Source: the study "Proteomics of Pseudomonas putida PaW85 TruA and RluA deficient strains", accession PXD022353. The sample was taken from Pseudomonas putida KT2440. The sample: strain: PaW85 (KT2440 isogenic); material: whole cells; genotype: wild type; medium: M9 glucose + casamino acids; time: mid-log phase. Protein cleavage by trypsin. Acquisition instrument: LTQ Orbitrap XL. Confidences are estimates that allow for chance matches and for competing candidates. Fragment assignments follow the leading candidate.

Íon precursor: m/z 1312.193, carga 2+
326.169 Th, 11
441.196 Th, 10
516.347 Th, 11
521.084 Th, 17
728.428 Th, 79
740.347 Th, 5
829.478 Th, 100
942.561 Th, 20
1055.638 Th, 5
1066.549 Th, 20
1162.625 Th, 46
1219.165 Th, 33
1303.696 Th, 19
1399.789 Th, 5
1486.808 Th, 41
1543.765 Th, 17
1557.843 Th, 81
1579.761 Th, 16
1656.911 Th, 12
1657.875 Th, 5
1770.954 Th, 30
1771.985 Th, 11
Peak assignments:
mz,ion
516.347,y4
728.428,y6
829.478,y7
942.561,y8
1055.638,y9
1399.789,y12
1486.808,y13
1557.843,y14
1656.911,y15
1770.954,y16
1162.625,y21++
1219.165,y22++
740.347,b7
1066.549,b10
1303.696,prec-NH3++
326.169,internal DLP
441.196,internal PIDD
Matches:
#1 ADLPIDDLNVASNETLITPDQLKK | confident, 99%
Modified residues: none
Chemical formula: C114H191N29O41
Cleavages seen: 13 of 23
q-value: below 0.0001